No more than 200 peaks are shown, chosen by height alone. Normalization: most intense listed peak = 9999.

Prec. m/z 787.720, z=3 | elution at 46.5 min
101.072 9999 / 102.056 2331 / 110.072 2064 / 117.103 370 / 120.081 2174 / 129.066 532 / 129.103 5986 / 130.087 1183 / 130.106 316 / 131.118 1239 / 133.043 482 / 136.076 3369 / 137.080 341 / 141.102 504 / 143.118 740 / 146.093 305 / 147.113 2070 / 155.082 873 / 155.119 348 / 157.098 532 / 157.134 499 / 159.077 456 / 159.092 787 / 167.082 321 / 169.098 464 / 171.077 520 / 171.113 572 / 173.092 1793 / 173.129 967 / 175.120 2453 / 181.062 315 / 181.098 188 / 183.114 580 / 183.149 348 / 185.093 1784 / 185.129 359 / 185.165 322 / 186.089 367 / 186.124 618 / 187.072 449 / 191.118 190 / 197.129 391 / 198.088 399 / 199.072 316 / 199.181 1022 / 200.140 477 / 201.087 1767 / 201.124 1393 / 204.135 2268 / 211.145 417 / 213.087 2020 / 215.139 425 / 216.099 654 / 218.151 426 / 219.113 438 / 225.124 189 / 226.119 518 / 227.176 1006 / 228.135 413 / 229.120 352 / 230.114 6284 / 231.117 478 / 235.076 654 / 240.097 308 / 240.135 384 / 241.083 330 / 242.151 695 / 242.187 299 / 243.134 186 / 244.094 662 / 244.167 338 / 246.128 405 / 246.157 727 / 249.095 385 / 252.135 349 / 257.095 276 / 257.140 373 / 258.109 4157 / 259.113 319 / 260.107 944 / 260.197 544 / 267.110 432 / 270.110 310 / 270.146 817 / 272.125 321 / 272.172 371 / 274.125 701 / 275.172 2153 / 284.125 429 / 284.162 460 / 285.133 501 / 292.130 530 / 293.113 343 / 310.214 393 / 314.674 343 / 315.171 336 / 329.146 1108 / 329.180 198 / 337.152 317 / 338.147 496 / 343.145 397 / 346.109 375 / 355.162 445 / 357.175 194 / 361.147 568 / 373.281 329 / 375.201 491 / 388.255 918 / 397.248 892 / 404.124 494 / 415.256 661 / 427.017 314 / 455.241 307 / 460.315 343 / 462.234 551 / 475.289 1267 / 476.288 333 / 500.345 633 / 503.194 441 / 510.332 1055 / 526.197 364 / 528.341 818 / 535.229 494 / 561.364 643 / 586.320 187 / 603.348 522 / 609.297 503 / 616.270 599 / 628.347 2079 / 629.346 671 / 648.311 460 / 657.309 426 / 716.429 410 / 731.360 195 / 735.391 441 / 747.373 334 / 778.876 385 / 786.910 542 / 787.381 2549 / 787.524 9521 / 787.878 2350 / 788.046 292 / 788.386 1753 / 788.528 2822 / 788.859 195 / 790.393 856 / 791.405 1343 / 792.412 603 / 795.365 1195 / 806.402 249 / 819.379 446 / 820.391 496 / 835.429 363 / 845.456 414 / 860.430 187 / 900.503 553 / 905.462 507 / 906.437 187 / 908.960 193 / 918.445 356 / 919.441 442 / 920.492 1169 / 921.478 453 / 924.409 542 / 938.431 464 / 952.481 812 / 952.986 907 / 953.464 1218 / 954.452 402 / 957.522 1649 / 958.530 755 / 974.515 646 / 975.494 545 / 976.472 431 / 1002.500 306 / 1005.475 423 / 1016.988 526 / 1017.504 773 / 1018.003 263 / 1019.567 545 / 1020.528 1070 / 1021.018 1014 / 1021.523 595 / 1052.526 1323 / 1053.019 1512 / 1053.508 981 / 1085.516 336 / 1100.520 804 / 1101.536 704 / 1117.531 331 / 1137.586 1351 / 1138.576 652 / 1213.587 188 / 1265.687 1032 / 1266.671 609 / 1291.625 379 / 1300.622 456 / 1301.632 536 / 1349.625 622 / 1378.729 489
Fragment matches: {"147.11": "y1", "204.14": "y2", "275.17": "y3", "388.26": "y4", "475.29": "y5", "603.35": "y6", "716.43": "y7", "974.52": "y9", "1137.59": "y10", "1265.69": "y11", "908.96": "y15 2+", "952.48": "y16 2+", "1052.53": "y18 2+", "129.07": "b1", "258.11": "b2", "329.15": "b3", "129.10": "y1-H2O", "130.09": "y1-NH3", "186.12": "y2-H2O", "586.32": "y6-NH3", "240.10": "b2-H2O", "101.07": "a1", "230.11": "a2", "242.15": "int. LAG", "329.18": "int. LQS", "526.20": "int. SM[+15.9949]YQ", "102.06": "Imm-E", "136.08": "Imm-Y", "130.11": "y1-H2O isotope", "137.08": "Imm-Y isotope", "231.12": "a2 isotope", "259.11": "b2 isotope", "476.29": "y5 isotope", "952.99": "y16 2+ isotope", "1053.02": "y18 2+ isotope"}
ID: [+57.0215]-AEAESM[+15.9949]YQIKYEELQSLAGK 55%; else AE[+57.0215]AESM[+15.9949]YQIKYEELQSLAGK 35%
Source protein: Keratin, type II cytoskeletal 8 (KRT8, P05787)

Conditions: The digesting enzyme was trypsin. Spectra were acquired by HCD fragmentation; the instrument was Q Exactive.